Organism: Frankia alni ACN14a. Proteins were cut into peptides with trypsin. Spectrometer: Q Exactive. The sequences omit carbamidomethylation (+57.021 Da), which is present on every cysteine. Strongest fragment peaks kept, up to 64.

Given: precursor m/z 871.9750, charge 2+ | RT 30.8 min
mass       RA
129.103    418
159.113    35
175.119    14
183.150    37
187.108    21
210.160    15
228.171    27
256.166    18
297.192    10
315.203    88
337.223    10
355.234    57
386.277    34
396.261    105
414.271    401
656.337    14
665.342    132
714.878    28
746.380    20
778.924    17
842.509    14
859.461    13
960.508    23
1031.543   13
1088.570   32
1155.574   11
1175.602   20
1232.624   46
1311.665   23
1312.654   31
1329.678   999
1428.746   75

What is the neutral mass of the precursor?
1741.935 Da = 2 × (m/z − 1.00728).

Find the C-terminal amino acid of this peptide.
It is arginine (R).

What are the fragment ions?
175.119 [y1] | 746.380 [y6] | 859.461 [y7] | 960.508 [y8] | 1031.543 [y9] | 1088.570 [y10] | 1175.602 [y11] | 1232.624 [y12] | 1329.678 [y13] | 665.342 [y13++] | 1428.746 [y14] | 714.878 [y14++] | 778.924 [y15++] | 187.108 [b2] | 315.203 [b3] | 414.271 [b4] | 1311.665 [y13-H2O] | 1312.654 [y13-NH3] | 656.337 [y13-H2O++] | 297.192 [b3-H2O] | 396.261 [b4-H2O] | 159.113 [a2] | 386.277 [a4] | 228.171 [internal VK]

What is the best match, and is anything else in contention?
#1 SVKVPGSGATINQSLER | high

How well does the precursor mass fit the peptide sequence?
Calculated m/z 871.9734 implies an error of +1.8 ppm.